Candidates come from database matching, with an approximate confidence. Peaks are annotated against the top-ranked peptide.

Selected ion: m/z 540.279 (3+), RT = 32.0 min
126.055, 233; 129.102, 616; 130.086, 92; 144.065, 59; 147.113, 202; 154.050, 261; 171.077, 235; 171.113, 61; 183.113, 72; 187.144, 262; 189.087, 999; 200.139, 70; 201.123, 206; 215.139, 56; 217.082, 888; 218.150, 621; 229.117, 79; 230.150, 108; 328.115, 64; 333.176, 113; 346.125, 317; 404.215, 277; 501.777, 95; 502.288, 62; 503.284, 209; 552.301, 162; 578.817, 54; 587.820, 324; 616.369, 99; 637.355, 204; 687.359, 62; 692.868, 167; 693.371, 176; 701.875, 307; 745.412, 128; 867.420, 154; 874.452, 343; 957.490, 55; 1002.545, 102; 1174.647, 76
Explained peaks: 147.11 (y1), 218.15 (y2), 333.18 (y3), 404.22 (y4), 503.28 (y5), 616.37 (y6), 745.41 (y7), 874.45 (y8), 1002.55 (y9), 501.78 (y9(2+)), 552.30 (y10(2+)), 587.82 (y11(2+)), 637.36 (y12(2+)), 701.88 (y13(2+)), 217.08 (b2), 346.13 (b3), 129.10 (y1-H2O), 130.09 (y1-NH3), 200.14 (y2-H2O), 201.12 (y2-NH3), 578.82 (y11-H2O(2+)), 692.87 (y13-H2O(2+)), 328.12 (b3-H2O), 189.09 (a2), 171.11 (int(VA)), 229.12 (int(EV)), 230.15 (int(TK)), 693.37 (y13-H2O(2+) 13C)
Best candidate: SEEVATKEELVADAK (secure)
Theoretical neutral mass: 1617.8097 Da
Explained intensity: 82%
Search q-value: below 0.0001
Species: Homo sapiens

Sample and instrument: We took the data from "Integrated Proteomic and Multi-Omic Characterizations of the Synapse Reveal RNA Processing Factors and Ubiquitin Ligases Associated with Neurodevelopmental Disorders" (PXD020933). Organisms in this study: Homo sapiens and Mus musculus. Sample details: strain: hiPSC-derived induced neurons; material: induced neurons; time: 3 weeks; extract: postsynaptic density fraction. The digestion used trypsin. Note that the data were acquired on Q Exactive with HCD fragmentation.